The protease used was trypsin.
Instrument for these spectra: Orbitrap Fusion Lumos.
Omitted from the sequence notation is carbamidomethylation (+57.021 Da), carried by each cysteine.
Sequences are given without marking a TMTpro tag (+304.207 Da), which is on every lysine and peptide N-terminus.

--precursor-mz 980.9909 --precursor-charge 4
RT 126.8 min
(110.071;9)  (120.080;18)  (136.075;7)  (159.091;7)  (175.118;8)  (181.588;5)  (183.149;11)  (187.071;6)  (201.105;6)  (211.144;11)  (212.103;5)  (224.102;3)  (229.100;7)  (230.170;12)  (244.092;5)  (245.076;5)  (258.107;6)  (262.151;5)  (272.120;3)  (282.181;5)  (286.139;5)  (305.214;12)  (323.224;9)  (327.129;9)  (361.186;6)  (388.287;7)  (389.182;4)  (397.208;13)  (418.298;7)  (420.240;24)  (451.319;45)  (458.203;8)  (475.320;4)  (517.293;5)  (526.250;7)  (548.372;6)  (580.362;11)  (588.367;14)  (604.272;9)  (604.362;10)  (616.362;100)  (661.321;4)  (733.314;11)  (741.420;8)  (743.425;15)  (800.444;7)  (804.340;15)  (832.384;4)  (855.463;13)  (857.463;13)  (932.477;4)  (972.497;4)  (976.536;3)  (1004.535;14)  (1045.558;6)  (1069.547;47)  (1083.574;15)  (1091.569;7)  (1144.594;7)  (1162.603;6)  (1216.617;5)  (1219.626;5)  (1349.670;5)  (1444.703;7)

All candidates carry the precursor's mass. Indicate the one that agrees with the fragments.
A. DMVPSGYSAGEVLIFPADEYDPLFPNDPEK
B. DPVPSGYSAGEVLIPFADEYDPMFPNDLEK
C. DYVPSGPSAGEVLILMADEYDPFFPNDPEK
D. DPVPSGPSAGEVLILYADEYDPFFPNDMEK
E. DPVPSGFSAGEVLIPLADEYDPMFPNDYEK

DPVPSGFSAGEVLIPLADEYDPMFPNDYEK, listed as E. The number of matched b and y ions is 3 for A, 7 for B, 3 for C, 7 for D and 16 for E.

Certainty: 99%
Assigned peaks:
120.08  imm. F
136.08  imm. Y
183.15  internal IP-CO
187.07  internal GE
201.11  internal PM-CO
211.14  internal IP
212.10  internal PN
229.10  internal PM
245.08  internal DE
258.11  internal AGE
282.18  internal PLA
286.14  internal GEV
305.21  tag ion
327.13  internal PND
389.18  internal PSGF
397.21  internal PLAD
420.24  b1
451.32  y1
517.29  b2
526.25  internal PLADE
580.36  y2
588.37  a3
616.36  b3
743.43  y3
800.44  b5
857.46  b6
972.50  y5
976.54  a7
1004.54  b7
1069.55  y6
1091.57  b8
1144.59  b9-H2O
1162.60  b9
1216.62  y7
1219.63  b10
1444.70  y9